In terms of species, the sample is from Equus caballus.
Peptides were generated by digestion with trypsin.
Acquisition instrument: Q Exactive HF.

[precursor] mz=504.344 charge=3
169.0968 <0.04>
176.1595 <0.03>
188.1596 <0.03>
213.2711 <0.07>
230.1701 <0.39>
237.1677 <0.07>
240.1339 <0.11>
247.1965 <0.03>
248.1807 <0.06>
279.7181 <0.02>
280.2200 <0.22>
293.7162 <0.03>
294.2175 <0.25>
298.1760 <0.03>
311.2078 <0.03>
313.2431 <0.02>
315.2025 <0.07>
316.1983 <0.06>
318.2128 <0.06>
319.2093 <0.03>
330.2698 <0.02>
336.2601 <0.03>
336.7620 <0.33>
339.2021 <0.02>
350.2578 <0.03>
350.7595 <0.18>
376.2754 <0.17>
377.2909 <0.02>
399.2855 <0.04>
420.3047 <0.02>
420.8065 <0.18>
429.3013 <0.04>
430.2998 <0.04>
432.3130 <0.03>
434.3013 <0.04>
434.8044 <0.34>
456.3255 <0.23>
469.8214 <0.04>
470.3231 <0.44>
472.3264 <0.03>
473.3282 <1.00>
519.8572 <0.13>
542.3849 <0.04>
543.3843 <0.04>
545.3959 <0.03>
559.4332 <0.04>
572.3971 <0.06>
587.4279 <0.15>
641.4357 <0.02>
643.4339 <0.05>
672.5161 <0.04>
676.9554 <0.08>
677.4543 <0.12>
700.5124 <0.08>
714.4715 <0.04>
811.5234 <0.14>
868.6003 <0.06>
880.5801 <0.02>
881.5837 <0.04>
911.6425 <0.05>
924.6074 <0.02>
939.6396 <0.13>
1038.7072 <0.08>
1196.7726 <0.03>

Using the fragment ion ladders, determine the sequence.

Precursor m/z 504.344 at 3+ works out to 1510.010 Da neutral mass.

y ions, from the C-terminus, starting at water plus a proton (19.018):
y1 376.2754: +357.2576 = K(+229.16)
y2 473.3282: +97.0528 = P
y3 572.3971: +99.0689 = V
y4 643.4339: +71.0368 = A
y5 714.4715: +71.0376 = A
y6 811.5234: +97.0519 = P
y7 924.6074: +113.0840 = L/I
Last y -> MH+ (whole peptide): 586.41 = K(+229.16) with the terminal +229.16

b series, read from the N-terminus, starting from a proton (1.007):
b1 587.4279: +586.4206 = K(+229.16) with the terminal +229.16
b2 700.5124: +113.0845 = L/I
b4 868.6003: +168.0879 = a gap that may be A + P (this step gives no order)
b5 939.6396: +71.0393 = A
b6 1038.7072: +99.0676 = V
Interval from the last b ion to the full peptide (MH+ less H2O): 454.30 = a gap that may be K(+229.16) + P (this step gives no order)

Sequence matched: [TMT6plex]-K[TMT6plex]LPAAVPK[TMT6plex] (theoretical mass 1510.022 Da). The mass differences alone cannot distinguish L from I.

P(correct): 0.99
Matched peaks:
169.0968: PA internal
230.1701: tag ion
237.1677: y2++
240.1339: PAA internal
294.2175: b1++
339.2021: PAAV internal
350.7595: b2++
376.2754: y1
399.2855: b3++
434.8044: b4++
470.3231: b5++
473.3282: y2
519.8572: b6++
559.4332: a1
572.3971: y3
587.4279: b1
643.4339: y4
672.5161: a2
700.5124: b2
714.4715: y5
811.5234: y6
868.6003: b4
911.6425: a5
924.6074: y7
939.6396: b5
1038.7072: b6